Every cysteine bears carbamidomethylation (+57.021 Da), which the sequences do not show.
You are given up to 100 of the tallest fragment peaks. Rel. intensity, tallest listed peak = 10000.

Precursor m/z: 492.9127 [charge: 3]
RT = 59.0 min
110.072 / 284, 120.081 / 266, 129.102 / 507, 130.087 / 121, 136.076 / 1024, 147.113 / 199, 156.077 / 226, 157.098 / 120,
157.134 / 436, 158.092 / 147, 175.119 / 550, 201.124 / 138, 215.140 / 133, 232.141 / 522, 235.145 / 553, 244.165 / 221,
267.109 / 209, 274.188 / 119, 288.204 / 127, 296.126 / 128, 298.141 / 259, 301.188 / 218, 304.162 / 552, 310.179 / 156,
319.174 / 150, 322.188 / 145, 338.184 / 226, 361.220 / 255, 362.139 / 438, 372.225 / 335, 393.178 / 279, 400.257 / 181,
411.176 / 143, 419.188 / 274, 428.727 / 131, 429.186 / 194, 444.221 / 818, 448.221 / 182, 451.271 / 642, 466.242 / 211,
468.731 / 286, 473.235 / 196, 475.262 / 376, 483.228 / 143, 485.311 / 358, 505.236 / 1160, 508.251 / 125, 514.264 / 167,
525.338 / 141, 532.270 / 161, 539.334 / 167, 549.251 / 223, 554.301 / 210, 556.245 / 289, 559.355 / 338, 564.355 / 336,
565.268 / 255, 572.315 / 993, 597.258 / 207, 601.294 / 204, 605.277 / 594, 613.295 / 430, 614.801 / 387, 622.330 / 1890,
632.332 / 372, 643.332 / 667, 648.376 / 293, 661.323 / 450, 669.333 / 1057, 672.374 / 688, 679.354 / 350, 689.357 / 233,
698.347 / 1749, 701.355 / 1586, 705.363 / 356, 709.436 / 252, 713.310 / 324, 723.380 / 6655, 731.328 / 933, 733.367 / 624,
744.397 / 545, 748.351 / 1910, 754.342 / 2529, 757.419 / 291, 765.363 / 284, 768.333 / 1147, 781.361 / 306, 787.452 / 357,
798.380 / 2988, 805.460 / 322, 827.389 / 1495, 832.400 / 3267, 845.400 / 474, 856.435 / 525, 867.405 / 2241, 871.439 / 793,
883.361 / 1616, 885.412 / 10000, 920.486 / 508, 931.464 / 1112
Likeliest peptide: AIVDM[Oxidation]VMEKPDGR
How sure: strong, 90%
Chemical formula: C61H105N17O21S2; Monoisotopic mass: 1475.7112 Da; Precursor error: +3.4 ppm; Intensity explained: 14%; Cleavages seen: 7 of 12; Protein's organism: Toxoplasma gondii; Observed mass: 1475.716 Da
Matched peaks:
mz,ion
157.134,a2+
158.092,y1-NH3+
175.119,y1+
232.141,y2+
444.221,y4+
466.242,y8++
508.251,b9-H2O++
554.301,y5-H2O+
572.315,y5+
701.355,y6+
832.400,y7+
931.464,y8+

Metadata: The study covers Homo sapiens and Toxoplasma gondii RH. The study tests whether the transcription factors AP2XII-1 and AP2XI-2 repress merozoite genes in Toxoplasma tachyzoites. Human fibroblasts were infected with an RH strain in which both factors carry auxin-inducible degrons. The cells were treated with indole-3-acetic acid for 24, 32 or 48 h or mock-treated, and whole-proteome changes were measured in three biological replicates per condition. Proteolytic enzyme: trypsin. Which instrument? Q Exactive HF.